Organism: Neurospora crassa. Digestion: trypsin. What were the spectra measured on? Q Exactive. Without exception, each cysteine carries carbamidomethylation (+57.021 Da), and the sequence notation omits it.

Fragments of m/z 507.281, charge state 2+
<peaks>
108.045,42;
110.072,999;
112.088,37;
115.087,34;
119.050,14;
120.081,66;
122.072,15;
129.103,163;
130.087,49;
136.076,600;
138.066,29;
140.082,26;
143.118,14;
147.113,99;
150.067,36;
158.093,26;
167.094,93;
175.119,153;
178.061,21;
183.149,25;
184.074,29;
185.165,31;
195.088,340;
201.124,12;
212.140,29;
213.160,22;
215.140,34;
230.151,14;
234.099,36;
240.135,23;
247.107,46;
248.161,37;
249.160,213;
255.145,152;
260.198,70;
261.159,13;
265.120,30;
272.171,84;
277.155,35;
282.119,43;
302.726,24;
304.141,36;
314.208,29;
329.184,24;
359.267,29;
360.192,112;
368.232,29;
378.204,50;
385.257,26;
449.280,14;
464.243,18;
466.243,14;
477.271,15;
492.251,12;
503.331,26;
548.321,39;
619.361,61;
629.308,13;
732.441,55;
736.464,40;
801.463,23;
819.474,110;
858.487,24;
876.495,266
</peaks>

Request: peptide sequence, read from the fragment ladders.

With m/z 507.281 and charge 2+, the precursor has a neutral mass of 1012.547 Da.

Here is the y series, read from the C-terminus and starting from water plus a proton (19.018):
y1 175.119: +156.101 = R
y2 272.171: +97.052 = P
y3 385.257: +113.086 = L/I
y4 548.321: +163.064 = Y
y5 619.361: +71.040 = A
y6 732.441: +113.080 = L/I
y7 819.474: +87.033 = S
y8 876.495: +57.021 = G
Remainder from the last y ion to MH+: 137.06 = H

b ladder as read from the N-terminus, with a proton (1.007) as the base:
b2 195.088: +194.081 = maybe G + H; order not shown
b3 282.119: +87.031 = S
b5 466.243: +184.124 = maybe A + L/I; order not shown
b6 629.308: +163.065 = Y
Remainder from the last b ion to MH+ minus water: 366.24 = a gap, not read here

It matches HGSLAYLPR, which is 1012.545 Da by calculation. The ladders do not distinguish L from I.

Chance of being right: 0.99
Peak annotations:
ion	m/z
imm H	110.072
imm R-NH3	112.088
imm Y	136.076
y_1-NH3+	158.093
a_2+	167.094
y_1+	175.119
b_2+	195.088
SL internal	201.124
YL-CO internal	249.160
y_2-NH3+	255.145
y_2+	272.171
YL internal	277.155
b_3+	282.119
GSLA internal	329.184
y_3-NH3+	368.232
y_3+	385.257
b_5+	466.243
y_4+	548.321
y_5+	619.361
b_6+	629.308
y_6+	732.441
y_7-H2O+	801.463
y_7+	819.474
y_8-H2O+	858.487
y_8+	876.495